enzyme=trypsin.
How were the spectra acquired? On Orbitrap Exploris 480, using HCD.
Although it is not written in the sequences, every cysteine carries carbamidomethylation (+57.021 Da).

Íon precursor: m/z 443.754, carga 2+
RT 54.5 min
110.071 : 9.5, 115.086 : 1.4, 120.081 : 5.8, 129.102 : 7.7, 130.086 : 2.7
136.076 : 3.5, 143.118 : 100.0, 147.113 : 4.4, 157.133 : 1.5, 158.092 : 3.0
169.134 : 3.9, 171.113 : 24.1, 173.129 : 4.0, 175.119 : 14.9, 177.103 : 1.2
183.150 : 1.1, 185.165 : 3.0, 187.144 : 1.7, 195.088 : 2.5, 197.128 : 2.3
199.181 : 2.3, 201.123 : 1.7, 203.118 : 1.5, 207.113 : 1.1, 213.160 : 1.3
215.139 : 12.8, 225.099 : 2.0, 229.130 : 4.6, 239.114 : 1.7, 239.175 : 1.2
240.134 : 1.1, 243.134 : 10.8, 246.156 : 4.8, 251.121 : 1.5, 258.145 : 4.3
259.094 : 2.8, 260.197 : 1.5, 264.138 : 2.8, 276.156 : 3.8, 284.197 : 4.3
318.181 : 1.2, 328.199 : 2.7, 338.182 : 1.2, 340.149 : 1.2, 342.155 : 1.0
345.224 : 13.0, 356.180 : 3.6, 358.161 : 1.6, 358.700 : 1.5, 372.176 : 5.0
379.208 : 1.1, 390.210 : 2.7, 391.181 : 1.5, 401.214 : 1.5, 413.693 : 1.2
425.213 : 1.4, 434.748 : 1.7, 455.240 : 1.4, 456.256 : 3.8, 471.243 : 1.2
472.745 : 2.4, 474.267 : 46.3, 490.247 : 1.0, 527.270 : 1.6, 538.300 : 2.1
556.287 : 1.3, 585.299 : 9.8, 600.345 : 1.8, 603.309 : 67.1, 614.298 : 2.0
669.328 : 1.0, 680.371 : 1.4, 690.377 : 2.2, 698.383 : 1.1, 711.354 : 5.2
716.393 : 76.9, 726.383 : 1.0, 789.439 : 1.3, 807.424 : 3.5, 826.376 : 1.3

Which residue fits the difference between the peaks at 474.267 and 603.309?
It works out to 129.042, which fits glutamate (E) (residue mass 129.043).

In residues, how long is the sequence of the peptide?
It has 8 residues.

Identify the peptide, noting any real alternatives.
GILEEVAR (0.99)

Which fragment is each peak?
- y1, 175.119
- y2, 246.156
- y3, 345.224
- y4, 474.267
- y5, 603.309
- y6, 716.393
- y6^2, 358.700
- b2, 171.113
- b3, 284.197
- y1-NH3, 158.092
- y2-NH3, 229.130
- y3-NH3, 328.199
- y4-H2O, 456.256
- y5-H2O, 585.299
- y6-H2O, 698.383
- a2, 143.118
- p-H2O^2, 434.748
- internal-LE-CO, 215.139
- internal-LE, 243.134
- internal-EE, 259.094
- internal-EEV-H2O, 340.149
- internal-EEV, 358.161
- internal-LEE, 372.176
- internal-LEEV, 471.243

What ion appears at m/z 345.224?
m/z 345.224 is assigned as y3, that is, the last 3 residues (VAR), charge 1+.